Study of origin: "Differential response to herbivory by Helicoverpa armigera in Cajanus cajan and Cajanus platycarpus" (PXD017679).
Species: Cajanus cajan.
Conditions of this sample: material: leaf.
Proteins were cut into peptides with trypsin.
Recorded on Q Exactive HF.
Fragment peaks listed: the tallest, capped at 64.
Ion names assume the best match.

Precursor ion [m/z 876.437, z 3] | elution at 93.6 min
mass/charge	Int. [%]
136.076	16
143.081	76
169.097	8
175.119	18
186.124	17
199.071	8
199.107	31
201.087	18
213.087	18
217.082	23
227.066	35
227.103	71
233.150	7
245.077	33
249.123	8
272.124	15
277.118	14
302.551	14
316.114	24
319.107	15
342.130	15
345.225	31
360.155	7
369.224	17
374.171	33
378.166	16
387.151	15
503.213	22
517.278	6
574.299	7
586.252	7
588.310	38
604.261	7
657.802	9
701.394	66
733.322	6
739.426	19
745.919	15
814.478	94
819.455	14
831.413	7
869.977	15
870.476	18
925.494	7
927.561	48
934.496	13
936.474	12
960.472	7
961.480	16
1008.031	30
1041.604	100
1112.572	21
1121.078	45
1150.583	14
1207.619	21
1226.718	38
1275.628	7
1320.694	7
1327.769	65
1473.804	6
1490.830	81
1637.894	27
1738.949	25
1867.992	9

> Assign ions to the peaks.
1041.604 (y9), 814.478 (y7), 1490.830 (y12), 143.081 (b2), 227.103 (int. PE), 701.394 (y6), 1327.769 (y11), 927.561 (y8), 1121.078 (y18^2), 588.310 (y5), 1226.718 (y10), 227.066 (int. ED-H2O), 245.077 (int. ED), 374.171 (int. PEF), 199.107 (int. PE-CO), 345.225 (y3), 1008.031 (y16^2), 1637.894 (y13), 1738.949 (y14), 316.114 (int. AED), 217.082 (int. ED-CO), 503.213 (int. PEFE), 1112.572 (y18-NH3^2), 870.476 (y14^2+i), 213.087 (int. DP), 201.087 (int. AE), 175.119 (y1), 136.076 (imm. Y), 378.166 (int. FET), 272.124 (b3), 342.130 (int. EDP), 745.919 (y12^2), 387.151 (b4), 869.977 (y14^2), 277.118 (int. EF), 819.455 (y13^2), 934.496 (y15^2), 1867.992 (y15), 249.123 (int. TF), 604.261 (int. PEFET), 360.155 (int. FET-H2O), 925.494 (y15-H2O^2), 1473.804 (y12-NH3)

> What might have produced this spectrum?
* AAEDPEFETFYTK(+57.02)NILLNEGIR	highly likely

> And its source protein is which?
Photosystem II D2 protein (psbD, A0A1D8DAR2), residues 306 to 327 (shared; other genes: 2).